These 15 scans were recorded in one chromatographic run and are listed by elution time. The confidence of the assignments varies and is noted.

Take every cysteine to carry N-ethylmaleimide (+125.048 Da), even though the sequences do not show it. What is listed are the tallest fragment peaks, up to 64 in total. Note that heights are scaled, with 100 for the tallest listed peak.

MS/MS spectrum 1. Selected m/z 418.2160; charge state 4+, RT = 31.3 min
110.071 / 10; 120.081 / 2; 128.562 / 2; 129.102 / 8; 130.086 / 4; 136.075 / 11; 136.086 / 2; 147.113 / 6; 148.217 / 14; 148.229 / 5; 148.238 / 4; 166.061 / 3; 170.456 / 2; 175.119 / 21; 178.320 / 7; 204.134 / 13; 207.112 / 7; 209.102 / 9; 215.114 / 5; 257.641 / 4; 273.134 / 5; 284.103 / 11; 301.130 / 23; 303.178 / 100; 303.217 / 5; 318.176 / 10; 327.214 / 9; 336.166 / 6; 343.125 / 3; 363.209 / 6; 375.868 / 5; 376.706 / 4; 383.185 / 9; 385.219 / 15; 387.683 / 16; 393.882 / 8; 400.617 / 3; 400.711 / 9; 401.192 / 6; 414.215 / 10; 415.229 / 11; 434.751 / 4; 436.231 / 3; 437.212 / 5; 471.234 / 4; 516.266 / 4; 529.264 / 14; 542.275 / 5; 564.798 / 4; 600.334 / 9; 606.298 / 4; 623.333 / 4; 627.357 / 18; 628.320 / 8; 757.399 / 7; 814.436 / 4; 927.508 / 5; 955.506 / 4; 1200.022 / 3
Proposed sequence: YHLGAN[-17.0265]YVRPTPNGK
How sure: 70%
Other candidates: none of these 30%
What each peak is:
* 110.071 = imm H
* 129.102 = y1-H2O+
* 130.086 = y1-NH3+
* 136.075 = imm Y
* 147.113 = y1+
* 204.134 = y2+
* 273.134 = a2+
* 301.130 = b2+
* 318.176 = y3+
* 376.706 = y7-NH3++
* 385.219 = y7++
* 414.215 = b3+
* 415.229 = y4+
* 434.751 = y8++
* 471.234 = b4+
* 529.264 = b9++
* 542.275 = b5+
* 564.798 = y10++
* 628.320 = b11++

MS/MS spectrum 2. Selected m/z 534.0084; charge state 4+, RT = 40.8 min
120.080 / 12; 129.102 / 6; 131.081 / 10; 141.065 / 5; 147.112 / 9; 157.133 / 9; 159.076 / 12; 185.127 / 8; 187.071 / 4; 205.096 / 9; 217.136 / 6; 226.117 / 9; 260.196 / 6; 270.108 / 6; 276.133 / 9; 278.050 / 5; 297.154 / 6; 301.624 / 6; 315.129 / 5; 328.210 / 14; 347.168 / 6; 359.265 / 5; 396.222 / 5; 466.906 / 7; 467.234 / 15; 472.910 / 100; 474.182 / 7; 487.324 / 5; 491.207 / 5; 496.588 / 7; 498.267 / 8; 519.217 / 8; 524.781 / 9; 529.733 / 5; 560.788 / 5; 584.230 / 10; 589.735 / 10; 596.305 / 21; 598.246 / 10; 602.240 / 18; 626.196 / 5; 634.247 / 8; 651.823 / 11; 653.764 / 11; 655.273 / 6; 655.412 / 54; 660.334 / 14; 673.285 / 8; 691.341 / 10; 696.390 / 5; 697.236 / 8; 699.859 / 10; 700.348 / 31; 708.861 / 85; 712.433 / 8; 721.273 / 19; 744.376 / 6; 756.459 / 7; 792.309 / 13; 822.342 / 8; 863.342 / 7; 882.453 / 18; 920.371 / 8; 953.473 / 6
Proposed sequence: ASEGEQAPQAGQQATPAQVLK plus an aluminium ion in place of three protons (+23.958 Da), site not determined
How sure: 40%
Other candidates: none of these 60%
What each peak is:
* 129.102 = y1-H2O+
* 131.081 = a2+
* 141.065 = b2-H2O+
* 147.112 = y1+
* 159.076 = b2+
* 260.196 = y2+
* 328.210 = y6++
* 359.265 = y3+
* 487.324 = y4+
* 626.196 = b6+
* 655.412 = y6+
* 697.236 = b7+
* 756.459 = y7+

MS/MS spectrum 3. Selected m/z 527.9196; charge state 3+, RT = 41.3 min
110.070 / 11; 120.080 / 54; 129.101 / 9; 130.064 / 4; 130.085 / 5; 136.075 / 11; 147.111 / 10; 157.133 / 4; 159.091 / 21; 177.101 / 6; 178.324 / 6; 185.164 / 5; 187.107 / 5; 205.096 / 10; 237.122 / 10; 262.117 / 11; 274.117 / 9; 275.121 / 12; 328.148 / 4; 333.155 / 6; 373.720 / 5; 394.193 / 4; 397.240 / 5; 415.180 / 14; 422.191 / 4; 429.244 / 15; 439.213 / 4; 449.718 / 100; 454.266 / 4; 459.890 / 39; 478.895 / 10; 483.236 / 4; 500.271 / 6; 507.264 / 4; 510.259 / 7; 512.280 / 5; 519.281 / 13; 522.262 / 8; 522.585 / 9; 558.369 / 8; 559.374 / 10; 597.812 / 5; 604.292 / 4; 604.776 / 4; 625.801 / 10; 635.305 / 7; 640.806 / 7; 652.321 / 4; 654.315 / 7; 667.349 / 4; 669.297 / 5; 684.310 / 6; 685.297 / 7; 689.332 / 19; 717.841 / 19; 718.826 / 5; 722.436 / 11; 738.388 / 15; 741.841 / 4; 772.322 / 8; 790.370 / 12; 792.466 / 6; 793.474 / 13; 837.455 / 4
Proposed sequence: FGPCNTVATHPQGK
How sure: 99%
Modifications: only the fixed ones
Theoretical neutral mass: 1580.7406 Da
Error: -2.3 ppm
Share of listed intensity explained: 36%
What each peak is:
* 110.070 = imm H
* 120.080 = imm F
* 129.101 = y1-H2O+
* 130.085 = y1-NH3+
* 147.111 = y1+
* 177.101 = a2+
* 187.107 = y2-NH3+
* 205.096 = b2+
* 429.244 = y4+
* 459.890 = y12+++
* 478.895 = y13+++
* 640.806 = y11++
* 667.349 = y6+
* 689.332 = y12++
* 717.841 = y13++
* 738.388 = y7+
* 837.455 = y8+

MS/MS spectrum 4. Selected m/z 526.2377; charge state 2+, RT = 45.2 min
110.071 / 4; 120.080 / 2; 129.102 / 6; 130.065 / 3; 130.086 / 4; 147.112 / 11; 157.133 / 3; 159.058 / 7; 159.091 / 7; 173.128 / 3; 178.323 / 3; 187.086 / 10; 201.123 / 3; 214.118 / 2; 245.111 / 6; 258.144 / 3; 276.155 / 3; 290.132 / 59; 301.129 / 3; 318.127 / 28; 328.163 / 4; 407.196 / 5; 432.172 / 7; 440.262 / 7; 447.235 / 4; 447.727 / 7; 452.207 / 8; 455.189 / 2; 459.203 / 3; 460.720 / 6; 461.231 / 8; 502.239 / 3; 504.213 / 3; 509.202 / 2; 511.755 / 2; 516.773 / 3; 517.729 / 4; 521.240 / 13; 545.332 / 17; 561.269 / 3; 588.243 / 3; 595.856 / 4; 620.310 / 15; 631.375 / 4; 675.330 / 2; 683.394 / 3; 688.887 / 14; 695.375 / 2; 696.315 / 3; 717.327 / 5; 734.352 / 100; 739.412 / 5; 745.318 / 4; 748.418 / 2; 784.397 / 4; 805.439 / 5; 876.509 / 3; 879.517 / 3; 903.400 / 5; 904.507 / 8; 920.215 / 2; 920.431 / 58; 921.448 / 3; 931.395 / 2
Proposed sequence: MWNVNMEK
How sure: 99%
Modifications: none
Theoretical neutral mass: 1050.4627 Da
Error: -1.7 ppm
Share of listed intensity explained: 67%
What each peak is:
* 129.102 = y1-H2O+
* 130.086 = y1-NH3+
* 147.112 = y1+
* 159.091 = imm W
* 214.118 = int NV
* 258.144 = y2-H2O+
* 276.155 = y2+
* 290.132 = a2+
* 301.129 = int WN
* 318.127 = b2+
* 328.163 = int NVN
* 407.196 = y3+
* 432.172 = b3+
* 452.207 = y7-NH3++
* 459.203 = int NVNM
* 460.720 = y7++
* 504.213 = y4-NH3+
* 517.729 = p-NH3++
* 521.240 = y4+
* 620.310 = y5+
* 717.327 = y6-NH3+
* 734.352 = y6+
* 903.400 = y7-NH3+
* 920.431 = y7+

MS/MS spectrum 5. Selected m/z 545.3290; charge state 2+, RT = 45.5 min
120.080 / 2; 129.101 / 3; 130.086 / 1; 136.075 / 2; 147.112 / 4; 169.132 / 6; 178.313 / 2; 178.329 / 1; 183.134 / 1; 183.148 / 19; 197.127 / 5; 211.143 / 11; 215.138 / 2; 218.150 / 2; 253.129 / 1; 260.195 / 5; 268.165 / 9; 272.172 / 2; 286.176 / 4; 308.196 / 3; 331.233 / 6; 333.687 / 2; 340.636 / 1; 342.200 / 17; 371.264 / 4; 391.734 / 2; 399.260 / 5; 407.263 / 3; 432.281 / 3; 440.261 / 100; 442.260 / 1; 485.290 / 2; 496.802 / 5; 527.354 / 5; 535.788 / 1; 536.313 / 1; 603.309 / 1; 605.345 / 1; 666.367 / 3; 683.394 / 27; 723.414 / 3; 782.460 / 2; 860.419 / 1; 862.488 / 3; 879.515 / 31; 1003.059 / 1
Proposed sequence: PIPVPGTRPR
How sure: 99%
Modifications: none
Theoretical neutral mass: 1088.6455 Da
Error: -1.8 ppm
Share of listed intensity explained: 75%
What each peak is:
* 169.132 = int PV-CO
* 183.148 = a2+
* 197.127 = int PV
* 211.143 = b2+
* 272.172 = y2+
* 308.196 = b3+
* 333.687 = y6-NH3++
* 342.200 = y6++
* 391.734 = y7++
* 407.263 = b4+
* 440.261 = y8++
* 496.802 = y9++
* 666.367 = y6-NH3+
* 683.394 = y6+
* 782.460 = y7+
* 862.488 = y8-NH3+
* 879.515 = y8+

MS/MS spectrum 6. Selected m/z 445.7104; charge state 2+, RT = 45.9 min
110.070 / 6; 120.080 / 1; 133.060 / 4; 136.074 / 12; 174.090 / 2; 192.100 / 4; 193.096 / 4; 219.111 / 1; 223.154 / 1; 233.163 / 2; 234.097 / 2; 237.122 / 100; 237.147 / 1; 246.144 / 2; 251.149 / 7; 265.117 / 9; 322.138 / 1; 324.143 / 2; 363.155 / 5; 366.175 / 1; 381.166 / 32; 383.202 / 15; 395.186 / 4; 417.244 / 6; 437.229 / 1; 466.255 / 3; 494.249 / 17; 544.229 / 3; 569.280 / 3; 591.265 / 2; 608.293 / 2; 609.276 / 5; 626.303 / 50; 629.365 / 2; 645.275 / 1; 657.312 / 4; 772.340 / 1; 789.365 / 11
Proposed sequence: TYGWHLN
How sure: 99%
Modifications: none
Theoretical neutral mass: 889.4083 Da
Error: -2.2 ppm
Share of listed intensity explained: 87%
What each peak is:
* 110.070 = imm H
* 133.060 = y1+
* 136.074 = imm Y
* 223.154 = int HL-CO
* 237.122 = a2+
* 246.144 = y2+
* 251.149 = int HL
* 265.117 = b2+
* 322.138 = b3+
* 324.143 = int WH
* 366.175 = y3-NH3+
* 381.166 = int GWH
* 383.202 = y3+
* 395.186 = y6++
* 437.229 = int WHL
* 494.249 = int GWHL
* 544.229 = int YGWH
* 569.280 = y4+
* 609.276 = y5-NH3+
* 626.303 = y5+
* 645.275 = b5+
* 772.340 = y6-NH3+
* 789.365 = y6+

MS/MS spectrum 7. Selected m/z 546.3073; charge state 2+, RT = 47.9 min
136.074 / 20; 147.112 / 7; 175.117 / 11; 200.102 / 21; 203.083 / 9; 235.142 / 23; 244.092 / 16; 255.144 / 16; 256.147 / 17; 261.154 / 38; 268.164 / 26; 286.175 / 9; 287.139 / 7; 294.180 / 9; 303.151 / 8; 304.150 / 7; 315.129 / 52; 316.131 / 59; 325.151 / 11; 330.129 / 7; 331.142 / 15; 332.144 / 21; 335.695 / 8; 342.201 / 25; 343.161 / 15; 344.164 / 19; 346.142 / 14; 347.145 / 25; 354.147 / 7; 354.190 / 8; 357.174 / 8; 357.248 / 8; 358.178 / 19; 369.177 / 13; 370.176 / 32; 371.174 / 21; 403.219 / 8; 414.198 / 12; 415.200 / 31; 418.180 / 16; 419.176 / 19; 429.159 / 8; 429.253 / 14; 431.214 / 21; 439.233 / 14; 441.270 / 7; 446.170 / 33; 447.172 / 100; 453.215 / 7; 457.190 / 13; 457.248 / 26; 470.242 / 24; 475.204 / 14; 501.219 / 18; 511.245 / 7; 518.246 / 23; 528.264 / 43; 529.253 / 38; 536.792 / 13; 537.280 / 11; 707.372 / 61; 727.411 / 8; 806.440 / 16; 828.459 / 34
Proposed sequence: VSVVPTTNFK
How sure: 45%
Other candidates: none of these 55%
What each peak is:
* 147.112 = y1+
* 268.164 = b3-H2O+
* 286.175 = b3+
* 294.180 = y2+
* 354.190 = y6++
* 707.372 = y6+
* 806.440 = y7+

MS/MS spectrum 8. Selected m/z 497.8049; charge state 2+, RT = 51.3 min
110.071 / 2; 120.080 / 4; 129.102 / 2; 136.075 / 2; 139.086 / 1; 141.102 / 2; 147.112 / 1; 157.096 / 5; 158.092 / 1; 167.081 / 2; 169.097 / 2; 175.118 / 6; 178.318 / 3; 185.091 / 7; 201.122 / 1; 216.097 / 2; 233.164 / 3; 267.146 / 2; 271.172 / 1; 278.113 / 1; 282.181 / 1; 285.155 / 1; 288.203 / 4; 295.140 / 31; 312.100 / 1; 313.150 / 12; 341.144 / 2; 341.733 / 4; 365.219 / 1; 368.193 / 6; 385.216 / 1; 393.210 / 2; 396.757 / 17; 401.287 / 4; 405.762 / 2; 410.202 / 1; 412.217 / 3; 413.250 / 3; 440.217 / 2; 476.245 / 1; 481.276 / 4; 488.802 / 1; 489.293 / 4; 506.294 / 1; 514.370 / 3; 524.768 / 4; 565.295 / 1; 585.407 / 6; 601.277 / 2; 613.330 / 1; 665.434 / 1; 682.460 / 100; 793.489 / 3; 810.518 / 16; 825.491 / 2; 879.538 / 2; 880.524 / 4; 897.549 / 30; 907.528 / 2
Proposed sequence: PSQPALLLR
How sure: 99%
Modifications: none
Theoretical neutral mass: 993.5971 Da
Error: -1.9 ppm
Share of listed intensity explained: 76%
Species: Rhodotorula toruloides
What each peak is:
* 141.102 = int PA-CO
* 157.096 = a2+
* 158.092 = y1-NH3+
* 167.081 = b2-H2O+
* 169.097 = int PA
* 175.118 = y1+
* 185.091 = b2+
* 216.097 = int SQ
* 282.181 = int PAL
* 285.155 = a3+
* 288.203 = y2+
* 295.140 = b3-H2O+
* 313.150 = b3+
* 341.733 = y6++
* 401.287 = y3+
* 405.762 = y7++
* 410.202 = b4+
* 488.802 = p-H2O++
* 489.293 = p-NH3++
* 514.370 = y4+
* 585.407 = y5+
* 665.434 = y6-NH3+
* 682.460 = y6+
* 793.489 = y7-NH3+
* 810.518 = y7+
* 879.538 = y8-H2O+
* 880.524 = y8-NH3+
* 897.549 = y8+

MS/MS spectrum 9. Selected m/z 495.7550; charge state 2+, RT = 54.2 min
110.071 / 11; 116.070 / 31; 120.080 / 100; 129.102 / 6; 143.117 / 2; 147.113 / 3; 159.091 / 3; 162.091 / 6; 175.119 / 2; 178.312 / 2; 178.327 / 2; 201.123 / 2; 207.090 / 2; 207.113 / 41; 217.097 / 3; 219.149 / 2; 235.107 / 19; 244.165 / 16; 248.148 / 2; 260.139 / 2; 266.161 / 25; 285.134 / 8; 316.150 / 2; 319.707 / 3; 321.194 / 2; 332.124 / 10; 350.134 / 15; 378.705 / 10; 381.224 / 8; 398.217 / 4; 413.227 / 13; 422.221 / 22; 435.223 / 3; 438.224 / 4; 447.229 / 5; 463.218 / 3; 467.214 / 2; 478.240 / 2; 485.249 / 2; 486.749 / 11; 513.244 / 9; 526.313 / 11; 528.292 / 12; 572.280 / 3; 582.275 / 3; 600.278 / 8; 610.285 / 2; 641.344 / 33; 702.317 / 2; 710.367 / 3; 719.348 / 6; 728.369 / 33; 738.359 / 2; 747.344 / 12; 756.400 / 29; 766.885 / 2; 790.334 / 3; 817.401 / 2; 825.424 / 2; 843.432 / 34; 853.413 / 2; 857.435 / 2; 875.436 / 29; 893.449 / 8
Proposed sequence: FSDLFHKP
How sure: 99%
Modifications: none
Theoretical neutral mass: 989.4971 Da
Error: -1.6 ppm
Share of listed intensity explained: 77%
What each peak is:
* 110.071 = imm H
* 116.070 = y1+
* 120.080 = imm F
* 207.113 = a2+
* 217.097 = b2-H2O+
* 235.107 = b2+
* 244.165 = y2+
* 266.161 = int HK
* 285.134 = int FH
* 316.150 = int SDL
* 321.194 = y5++
* 332.124 = b3-H2O+
* 350.134 = b3+
* 378.705 = y6++
* 381.224 = y3+
* 398.217 = int LFH
* 413.227 = int FHK
* 422.221 = y7++
* 435.223 = a4+
* 438.224 = b7++
* 463.218 = b4+
* 486.749 = p-H2O++
* 513.244 = int DLFH
* 526.313 = int LFHK
* 528.292 = y4+
* 610.285 = b5+
* 719.348 = a6+
* 747.344 = b6+
* 756.400 = y6+
* 825.424 = y7-H2O+
* 843.432 = y7+
* 857.435 = b7-H2O+
* 875.436 = b7+

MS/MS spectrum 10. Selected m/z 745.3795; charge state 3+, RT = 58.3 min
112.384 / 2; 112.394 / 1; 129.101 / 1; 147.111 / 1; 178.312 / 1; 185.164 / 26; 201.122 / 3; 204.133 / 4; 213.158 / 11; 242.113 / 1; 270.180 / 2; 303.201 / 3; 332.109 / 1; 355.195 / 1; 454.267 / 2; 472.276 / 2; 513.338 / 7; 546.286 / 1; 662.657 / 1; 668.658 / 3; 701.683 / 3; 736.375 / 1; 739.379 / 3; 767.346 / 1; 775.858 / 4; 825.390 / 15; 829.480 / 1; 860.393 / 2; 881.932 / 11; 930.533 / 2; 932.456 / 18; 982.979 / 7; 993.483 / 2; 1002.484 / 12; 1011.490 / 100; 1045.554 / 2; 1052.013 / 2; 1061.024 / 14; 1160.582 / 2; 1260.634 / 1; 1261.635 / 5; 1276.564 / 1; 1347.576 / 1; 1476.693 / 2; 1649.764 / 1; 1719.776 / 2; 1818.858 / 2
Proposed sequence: IVGTTIVW[+31.9898]EGERDTVNEVGK
How sure: 75%
Other candidates: none of these 25%
What each peak is:
* 129.101 = y1-H2O+
* 147.111 = y1+
* 185.164 = a2+
* 201.122 = int TV
* 204.133 = y2+
* 213.158 = b2+
* 270.180 = b3+
* 303.201 = y3+
* 454.267 = b5-H2O+
* 472.276 = b5+
* 546.286 = y5+
* 739.379 = p-H2O+++
* 767.346 = y13-NH3++
* 775.858 = y13++
* 825.390 = y14++
* 881.932 = y15++
* 932.456 = y16++
* 982.979 = y17++
* 1002.484 = y18-H2O++
* 1011.490 = y18++
* 1052.013 = y19-H2O++
* 1061.024 = y19++
* 1649.764 = y14+

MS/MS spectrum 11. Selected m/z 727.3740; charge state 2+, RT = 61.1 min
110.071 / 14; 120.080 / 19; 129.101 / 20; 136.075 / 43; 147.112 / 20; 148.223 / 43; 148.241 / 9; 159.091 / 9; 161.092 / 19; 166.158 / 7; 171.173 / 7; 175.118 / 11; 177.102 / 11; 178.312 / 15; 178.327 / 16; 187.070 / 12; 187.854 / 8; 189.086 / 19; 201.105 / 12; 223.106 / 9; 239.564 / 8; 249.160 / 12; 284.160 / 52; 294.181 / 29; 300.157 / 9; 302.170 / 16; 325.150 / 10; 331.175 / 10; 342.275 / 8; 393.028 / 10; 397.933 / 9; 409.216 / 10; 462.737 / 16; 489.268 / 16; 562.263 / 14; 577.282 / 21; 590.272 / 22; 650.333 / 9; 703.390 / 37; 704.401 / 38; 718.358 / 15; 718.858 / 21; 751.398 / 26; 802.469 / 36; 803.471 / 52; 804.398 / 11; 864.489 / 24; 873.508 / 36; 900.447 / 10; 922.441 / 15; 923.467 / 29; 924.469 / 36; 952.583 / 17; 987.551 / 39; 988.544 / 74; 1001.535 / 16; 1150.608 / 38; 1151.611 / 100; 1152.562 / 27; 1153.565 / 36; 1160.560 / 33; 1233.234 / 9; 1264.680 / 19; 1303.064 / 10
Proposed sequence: IN[-17.0265]NQHITLQDFK
How sure: 30%
Other candidates: INN[-17.0265]QHITLQDFK 30%; INNQ[-17.0265]HITLQDFK 15%; none of these 25%
The peaks do not settle the modification site.
What each peak is under the best match:
* 110.071 = imm H
* 120.080 = imm F
* 129.101 = y1-H2O+
* 147.112 = y1+
* 294.181 = y2+
* 325.150 = b3+
* 409.216 = y3+
* 590.272 = b5+
* 718.358 = p-H2O++
* 718.858 = p-NH3++
* 751.398 = y6+
* 804.398 = b7+
* 864.489 = y7+
* 900.447 = b8-NH3+
* 1001.535 = y8+
* 1160.560 = b10+

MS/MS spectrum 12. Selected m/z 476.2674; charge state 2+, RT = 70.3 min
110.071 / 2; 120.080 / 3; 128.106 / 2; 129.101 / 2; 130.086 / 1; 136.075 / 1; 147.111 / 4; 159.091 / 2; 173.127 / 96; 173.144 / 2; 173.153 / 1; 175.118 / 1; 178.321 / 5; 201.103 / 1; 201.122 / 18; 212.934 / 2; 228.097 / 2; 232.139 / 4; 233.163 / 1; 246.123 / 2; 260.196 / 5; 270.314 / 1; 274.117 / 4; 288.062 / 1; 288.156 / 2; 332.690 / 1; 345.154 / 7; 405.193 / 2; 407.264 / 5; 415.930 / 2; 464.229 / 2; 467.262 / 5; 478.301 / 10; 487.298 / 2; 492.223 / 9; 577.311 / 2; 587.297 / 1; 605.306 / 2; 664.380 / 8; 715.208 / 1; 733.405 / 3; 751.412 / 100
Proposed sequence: SISWAFIK
How sure: 99%
Modifications: none
Theoretical neutral mass: 950.5226 Da
Error: -2.4 ppm
Share of listed intensity explained: 89%
What each peak is:
* 120.080 = imm F
* 129.101 = y1-H2O+
* 130.086 = y1-NH3+
* 147.111 = y1+
* 159.091 = imm W
* 173.127 = a2+
* 201.122 = b2+
* 246.123 = int SW-CO
* 260.196 = y2+
* 274.117 = int SW
* 288.156 = b3+
* 332.690 = y5++
* 345.154 = int SWA
* 405.193 = int WAF
* 407.264 = y3+
* 467.262 = p-H2O++
* 478.301 = y4+
* 492.223 = int SWAF
* 664.380 = y5+
* 733.405 = y6-H2O+
* 751.412 = y6+

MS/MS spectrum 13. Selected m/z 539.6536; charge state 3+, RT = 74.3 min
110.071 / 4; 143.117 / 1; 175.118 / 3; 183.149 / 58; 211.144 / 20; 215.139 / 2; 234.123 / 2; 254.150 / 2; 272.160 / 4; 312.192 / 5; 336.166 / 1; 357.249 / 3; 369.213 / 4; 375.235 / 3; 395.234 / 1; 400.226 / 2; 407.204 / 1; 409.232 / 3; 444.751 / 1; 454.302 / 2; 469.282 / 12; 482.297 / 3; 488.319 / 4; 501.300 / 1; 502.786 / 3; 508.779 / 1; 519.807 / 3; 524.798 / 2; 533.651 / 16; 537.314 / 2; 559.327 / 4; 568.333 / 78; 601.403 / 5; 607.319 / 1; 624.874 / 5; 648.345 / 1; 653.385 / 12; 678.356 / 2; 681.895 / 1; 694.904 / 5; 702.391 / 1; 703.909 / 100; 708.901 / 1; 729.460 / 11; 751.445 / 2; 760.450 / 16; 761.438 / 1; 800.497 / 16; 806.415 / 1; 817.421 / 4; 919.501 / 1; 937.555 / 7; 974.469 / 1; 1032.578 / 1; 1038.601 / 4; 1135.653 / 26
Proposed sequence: PITGIPTHAQLLSLR
How sure: 99%
Modifications: none
Theoretical neutral mass: 1615.9410 Da
Error: -1.2 ppm
Share of listed intensity explained: 94%
What each peak is:
* 110.071 = imm H
* 175.118 = y1+
* 183.149 = a2+
* 211.144 = b2+
* 215.139 = int IT
* 254.150 = int ITG-H2O
* 272.160 = int ITG
* 312.192 = b3+
* 336.166 = int PTH
* 369.213 = b4+
* 375.235 = y3+
* 400.226 = b8-H2O++
* 407.204 = int PTHA
* 409.232 = b8++
* 444.751 = b9++
* 454.302 = a5+
* 469.282 = y8++
* 482.297 = b5+
* 488.319 = y4+
* 508.779 = b10++
* 519.807 = y9++
* 533.651 = p-H2O+++
* 559.327 = y10-H2O++
* 568.333 = y10++
* 601.403 = y5+
* 624.874 = y11++
* 648.345 = int PTHAQL
* 653.385 = y12++
* 694.904 = y13-H2O++
* 703.909 = y13++
* 729.460 = y6+
* 751.445 = y14-H2O++
* 760.450 = y14++
* 800.497 = y7+
* 937.555 = y8+
* 1038.601 = y9+
* 1135.653 = y10+

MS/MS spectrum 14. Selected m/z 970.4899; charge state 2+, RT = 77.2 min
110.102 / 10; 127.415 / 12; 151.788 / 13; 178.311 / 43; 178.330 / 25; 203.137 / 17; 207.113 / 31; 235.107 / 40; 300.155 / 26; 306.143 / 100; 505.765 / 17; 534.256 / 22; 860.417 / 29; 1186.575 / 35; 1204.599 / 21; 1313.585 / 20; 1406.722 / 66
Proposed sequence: SFAIDPLDSPHSAAVGATLA
How sure: 60%
Other candidates: none of these 40%
What each peak is:
* 203.137 = y2+
* 207.113 = a2+
* 235.107 = b2+
* 300.155 = int AID
* 306.143 = b3+
* 534.256 = b5+
* 860.417 = b18-H2O++
* 1406.722 = y15+

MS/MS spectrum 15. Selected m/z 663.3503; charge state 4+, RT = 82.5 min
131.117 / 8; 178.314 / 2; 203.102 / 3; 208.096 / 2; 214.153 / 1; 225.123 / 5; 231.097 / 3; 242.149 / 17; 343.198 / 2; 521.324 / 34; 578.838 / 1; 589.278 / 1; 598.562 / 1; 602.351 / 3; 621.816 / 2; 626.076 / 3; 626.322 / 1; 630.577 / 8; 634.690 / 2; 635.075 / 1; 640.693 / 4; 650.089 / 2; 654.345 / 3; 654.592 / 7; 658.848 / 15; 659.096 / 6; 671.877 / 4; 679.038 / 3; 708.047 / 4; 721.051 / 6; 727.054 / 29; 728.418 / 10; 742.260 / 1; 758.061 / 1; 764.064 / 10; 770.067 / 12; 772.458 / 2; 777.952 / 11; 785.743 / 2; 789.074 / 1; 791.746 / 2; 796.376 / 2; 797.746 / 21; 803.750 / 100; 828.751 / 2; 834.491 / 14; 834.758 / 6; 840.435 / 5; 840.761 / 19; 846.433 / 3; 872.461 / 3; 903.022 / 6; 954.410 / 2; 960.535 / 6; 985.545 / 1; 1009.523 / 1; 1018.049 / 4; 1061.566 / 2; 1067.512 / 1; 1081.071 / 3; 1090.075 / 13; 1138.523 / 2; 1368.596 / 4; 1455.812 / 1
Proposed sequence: LQTEGSDN[+0.9840]HLVLWDLRPLGLTGSK
How sure: 99%
Modifications: deamidation on N8
Theoretical neutral mass: 2649.3762 Da
Error: -1.6 ppm
Share of listed intensity explained: 71%
What each peak is:
* 203.102 = int TE-CO
* 214.153 = a2+
* 225.123 = b2-NH3+
* 231.097 = int TE
* 242.149 = b2+
* 343.198 = b3+
* 521.324 = y10++
* 578.838 = y11++
* 589.278 = b11-H2O++
* 602.351 = y16+++
* 635.075 = y23++++
* 640.693 = y17+++
* 658.848 = p-H2O++++
* 659.096 = p-NH3++++
* 671.877 = y12++
* 679.038 = y18+++
* 708.047 = y19+++
* 727.054 = y20+++
* 728.418 = y13++
* 770.067 = y21+++
* 772.458 = y8+
* 777.952 = y14++
* 796.376 = b14-H2O++
* 803.750 = y22+++
* 834.491 = y15++
* 846.433 = y23+++
* 903.022 = y16++
* 960.535 = y17++
* 1018.049 = y18++
* 1061.566 = y19++
* 1081.071 = y20-H2O++
* 1090.075 = y20++

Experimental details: The study's record names Yarrowia lipolytica and Rhodotorula toruloides. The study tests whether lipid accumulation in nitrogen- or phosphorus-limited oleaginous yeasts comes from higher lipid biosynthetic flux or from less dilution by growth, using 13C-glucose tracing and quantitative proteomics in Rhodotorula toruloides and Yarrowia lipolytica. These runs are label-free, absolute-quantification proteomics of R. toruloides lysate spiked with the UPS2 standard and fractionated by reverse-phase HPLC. Sample details: strain: IFO0880; material: cells; method: label-free data-dependent acquisition, Orbitrap Fusion Lumos. Digestion enzyme: trypsin. Peptide fragmentation: HCD.